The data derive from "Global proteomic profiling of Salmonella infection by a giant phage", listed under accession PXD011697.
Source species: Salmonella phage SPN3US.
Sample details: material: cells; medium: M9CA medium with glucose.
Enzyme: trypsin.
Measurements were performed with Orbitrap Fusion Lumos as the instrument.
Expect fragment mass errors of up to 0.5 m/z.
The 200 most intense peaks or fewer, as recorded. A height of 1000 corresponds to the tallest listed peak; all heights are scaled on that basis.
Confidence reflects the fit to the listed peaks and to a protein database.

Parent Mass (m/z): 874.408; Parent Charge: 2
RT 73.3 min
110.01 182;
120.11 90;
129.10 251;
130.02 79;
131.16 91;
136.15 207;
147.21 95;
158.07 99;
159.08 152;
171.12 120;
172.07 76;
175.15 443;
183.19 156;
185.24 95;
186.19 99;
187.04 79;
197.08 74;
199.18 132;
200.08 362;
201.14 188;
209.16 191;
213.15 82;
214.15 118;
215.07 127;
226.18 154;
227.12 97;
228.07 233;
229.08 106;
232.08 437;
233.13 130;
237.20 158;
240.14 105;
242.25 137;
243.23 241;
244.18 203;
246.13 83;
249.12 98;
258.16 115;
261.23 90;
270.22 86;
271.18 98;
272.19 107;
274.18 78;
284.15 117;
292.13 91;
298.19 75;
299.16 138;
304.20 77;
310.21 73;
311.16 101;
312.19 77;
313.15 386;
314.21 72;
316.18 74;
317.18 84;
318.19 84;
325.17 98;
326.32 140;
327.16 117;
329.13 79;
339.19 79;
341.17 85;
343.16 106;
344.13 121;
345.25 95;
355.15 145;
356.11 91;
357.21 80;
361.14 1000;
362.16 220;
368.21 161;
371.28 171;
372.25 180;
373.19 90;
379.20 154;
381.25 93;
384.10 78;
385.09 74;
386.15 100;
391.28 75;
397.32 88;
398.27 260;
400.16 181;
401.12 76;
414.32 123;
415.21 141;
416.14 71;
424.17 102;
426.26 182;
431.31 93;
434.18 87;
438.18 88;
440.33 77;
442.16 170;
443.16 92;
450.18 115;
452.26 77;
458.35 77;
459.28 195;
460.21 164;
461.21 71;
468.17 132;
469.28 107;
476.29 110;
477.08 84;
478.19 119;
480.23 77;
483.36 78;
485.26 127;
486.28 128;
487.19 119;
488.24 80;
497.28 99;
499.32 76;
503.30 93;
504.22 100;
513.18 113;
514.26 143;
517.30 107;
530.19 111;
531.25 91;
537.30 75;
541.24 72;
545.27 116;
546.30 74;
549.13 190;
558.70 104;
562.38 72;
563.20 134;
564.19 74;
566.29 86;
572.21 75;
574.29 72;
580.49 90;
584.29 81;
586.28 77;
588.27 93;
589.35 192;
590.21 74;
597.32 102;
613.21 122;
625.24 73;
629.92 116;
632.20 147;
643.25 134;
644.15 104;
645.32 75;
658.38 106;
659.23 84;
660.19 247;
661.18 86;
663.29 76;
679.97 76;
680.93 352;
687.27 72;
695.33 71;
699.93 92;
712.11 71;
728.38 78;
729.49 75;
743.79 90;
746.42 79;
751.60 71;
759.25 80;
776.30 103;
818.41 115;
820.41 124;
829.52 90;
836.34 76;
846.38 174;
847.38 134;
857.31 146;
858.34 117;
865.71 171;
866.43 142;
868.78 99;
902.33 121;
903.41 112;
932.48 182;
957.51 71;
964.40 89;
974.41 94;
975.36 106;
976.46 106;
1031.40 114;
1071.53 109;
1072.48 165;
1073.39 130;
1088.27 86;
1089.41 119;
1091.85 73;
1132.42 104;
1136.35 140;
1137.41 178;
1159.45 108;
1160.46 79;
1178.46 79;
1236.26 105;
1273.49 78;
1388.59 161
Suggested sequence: LC(cam)DRDIEAWLDEGR
Confidence in the match: almost certain
Molecular formula: C73H114N22O26S | Monoisotopic mass: 1746.7995 Da | Intensity explained: 17%
Peaks accounted for: 158.07 y1-17, 159.08 imm(W), 175.15 y1, 215.07 y2-17, 232.08 y2, 246.13 a2, 274.18 b2, 343.16 y3-18, 344.13 y3-17, 361.14 y3 or a3, 476.29 y4, 545.27 b4, 572.21 y5-17, 589.35 y5, 590.21 y5 iso1, 643.25 b5-17, 660.19 b5, 661.18 b5 iso1, 846.38 y7, 902.33 b7, 975.36 y8, 1159.45 b9, 1160.46 b9 iso1